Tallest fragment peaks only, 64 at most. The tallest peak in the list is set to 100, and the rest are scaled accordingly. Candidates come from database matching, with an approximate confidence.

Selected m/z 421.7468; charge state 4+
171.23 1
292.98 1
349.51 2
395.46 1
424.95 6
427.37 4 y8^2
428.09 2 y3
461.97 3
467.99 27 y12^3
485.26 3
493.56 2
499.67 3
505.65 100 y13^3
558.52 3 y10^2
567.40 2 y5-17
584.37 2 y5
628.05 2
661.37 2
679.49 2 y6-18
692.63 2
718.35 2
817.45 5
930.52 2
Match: GLLERFDGVLVGRPR [0.99]
PTMs: none | Formula: C75H126N24O20 | Calculated monoisotopic mass: 1682.9580 Da | Cleavages seen: 6 of 14 | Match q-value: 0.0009 | Neutral mass: 1682.958 Da

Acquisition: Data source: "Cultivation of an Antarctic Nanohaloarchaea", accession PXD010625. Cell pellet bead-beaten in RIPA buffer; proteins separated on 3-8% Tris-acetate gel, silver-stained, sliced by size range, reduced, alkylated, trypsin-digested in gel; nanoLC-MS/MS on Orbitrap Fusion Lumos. Experimental condition: run type: fraction series; organism: Candidatus Nanohaloarchaeum antarcticus with Halorubrum lacusprofundi (enrichment co-culture); material: cells (whole cell protein extract); extract: SDS-PAGE gel slice, in-gel trypsin digest; fraction: gel slice below 52 kDa. Digest: trypsin. Instrument = Orbitrap Fusion Lumos. Fragment tolerance: 0.5 m/z.